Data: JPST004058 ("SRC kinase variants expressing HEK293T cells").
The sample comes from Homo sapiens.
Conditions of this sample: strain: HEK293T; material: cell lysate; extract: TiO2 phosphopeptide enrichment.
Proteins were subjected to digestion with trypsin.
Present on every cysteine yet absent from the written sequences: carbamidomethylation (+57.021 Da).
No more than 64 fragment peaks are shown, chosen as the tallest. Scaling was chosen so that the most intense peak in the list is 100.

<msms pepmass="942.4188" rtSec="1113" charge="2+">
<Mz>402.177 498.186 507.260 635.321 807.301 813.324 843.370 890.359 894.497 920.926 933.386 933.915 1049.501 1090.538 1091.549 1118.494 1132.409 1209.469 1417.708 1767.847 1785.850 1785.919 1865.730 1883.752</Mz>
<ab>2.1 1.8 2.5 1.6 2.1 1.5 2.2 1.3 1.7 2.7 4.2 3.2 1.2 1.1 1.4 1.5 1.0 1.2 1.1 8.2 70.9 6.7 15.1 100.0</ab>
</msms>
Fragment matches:
- 843.370: b7
- 1118.494: b9 +FQ
- 933.915: prec-NH3++
Hits:
#1 IHT[Phospho]GEKPFQCNKCGK, 0.60